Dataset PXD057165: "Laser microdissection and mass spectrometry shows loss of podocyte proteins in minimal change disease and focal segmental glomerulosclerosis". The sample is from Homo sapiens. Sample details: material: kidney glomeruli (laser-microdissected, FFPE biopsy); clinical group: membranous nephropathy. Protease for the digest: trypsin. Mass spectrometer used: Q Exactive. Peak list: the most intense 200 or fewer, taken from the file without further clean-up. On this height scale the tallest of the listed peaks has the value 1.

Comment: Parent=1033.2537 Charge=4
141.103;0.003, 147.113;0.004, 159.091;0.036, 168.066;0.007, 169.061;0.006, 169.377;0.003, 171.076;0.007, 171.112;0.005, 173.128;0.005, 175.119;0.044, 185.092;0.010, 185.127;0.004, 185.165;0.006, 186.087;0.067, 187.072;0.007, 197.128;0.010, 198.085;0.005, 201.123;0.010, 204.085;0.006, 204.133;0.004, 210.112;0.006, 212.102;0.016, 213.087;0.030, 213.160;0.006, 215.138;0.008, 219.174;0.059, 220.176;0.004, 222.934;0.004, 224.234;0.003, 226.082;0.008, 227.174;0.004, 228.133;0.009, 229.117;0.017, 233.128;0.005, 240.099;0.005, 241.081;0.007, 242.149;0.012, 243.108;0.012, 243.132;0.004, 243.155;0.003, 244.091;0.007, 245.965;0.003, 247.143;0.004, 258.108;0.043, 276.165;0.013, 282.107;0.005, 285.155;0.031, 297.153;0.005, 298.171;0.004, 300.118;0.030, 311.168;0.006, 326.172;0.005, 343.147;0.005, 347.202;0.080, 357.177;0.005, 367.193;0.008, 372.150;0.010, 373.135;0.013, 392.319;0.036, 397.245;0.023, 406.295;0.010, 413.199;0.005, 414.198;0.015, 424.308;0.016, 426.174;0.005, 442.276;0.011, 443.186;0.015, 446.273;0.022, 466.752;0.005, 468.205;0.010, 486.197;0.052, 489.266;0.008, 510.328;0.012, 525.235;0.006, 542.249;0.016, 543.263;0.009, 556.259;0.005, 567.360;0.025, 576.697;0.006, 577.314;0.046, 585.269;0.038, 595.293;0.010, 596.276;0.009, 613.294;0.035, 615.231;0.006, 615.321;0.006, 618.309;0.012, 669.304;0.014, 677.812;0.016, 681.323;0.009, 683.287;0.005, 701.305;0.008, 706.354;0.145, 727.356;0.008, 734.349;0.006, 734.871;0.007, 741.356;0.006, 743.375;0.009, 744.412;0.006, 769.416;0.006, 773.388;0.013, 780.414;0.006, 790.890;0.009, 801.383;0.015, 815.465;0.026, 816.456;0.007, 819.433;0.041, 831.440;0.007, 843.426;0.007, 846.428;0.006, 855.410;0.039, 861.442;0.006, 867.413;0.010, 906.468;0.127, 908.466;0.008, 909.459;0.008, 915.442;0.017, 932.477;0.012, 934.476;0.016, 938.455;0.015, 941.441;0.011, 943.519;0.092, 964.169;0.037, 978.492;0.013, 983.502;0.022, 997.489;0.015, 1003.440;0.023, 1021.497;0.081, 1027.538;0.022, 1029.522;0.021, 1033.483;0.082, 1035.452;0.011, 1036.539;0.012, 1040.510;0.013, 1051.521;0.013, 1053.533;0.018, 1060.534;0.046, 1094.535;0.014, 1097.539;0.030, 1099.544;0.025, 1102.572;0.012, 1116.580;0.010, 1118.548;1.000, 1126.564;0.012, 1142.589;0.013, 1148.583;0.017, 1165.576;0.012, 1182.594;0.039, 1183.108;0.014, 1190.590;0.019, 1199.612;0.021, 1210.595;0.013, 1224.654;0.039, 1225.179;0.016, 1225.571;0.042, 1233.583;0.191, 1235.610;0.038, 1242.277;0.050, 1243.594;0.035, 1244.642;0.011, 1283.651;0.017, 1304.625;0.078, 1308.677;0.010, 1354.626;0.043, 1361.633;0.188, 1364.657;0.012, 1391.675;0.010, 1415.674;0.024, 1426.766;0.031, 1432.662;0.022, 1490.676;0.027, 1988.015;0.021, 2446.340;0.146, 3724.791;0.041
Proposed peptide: GQVEQANQELQELIQSVKDFLNQEGADPDSIEMVATR 99%
Precursor error: -1.3 ppm
From protein: Laminin subunit beta-2 (LAMB2, P55268)
Assignments: y1 (175.119), y2 (276.165), y3 (347.202), y4 (446.273), y5 (577.314), y6 (706.354), y7 (819.433), y8 (906.468), y9 (1021.497), y10 (1118.548), y11 (1233.583), y12 (1304.625), y13 (1361.633), y13^2 (681.323), y14 (1490.676), b2 (186.087), b3 (285.155), b4 (414.198), b5 (542.249), b6 (613.294), b11 (1225.571), b12 (1354.626), b21^2 (1199.612), b2-NH3 (169.061), b5-NH3 (525.235), b6-NH3 (596.276), b19-H2O^2 (1060.534), internal-VA (171.112), internal-SI-CO (173.128), internal-DP-CO (185.092), internal-EG (187.072), internal-SI (201.123), internal-DP (213.087), internal-EL-CO (215.138), internal-LI (227.174), internal-QV (228.133), internal-VE (229.117), internal-EQ-H2O (240.099), internal-LQ (242.149), internal-NQ (243.108), internal-EL (243.132), internal-GAD (244.091), internal-EQ (258.108), internal-PDS-H2O (282.107), internal-PDS (300.118), internal-QVE (357.177), internal-NQE (372.150), internal-EGAD (373.135), internal-EQAN (443.186), internal-LQ isotope (243.155)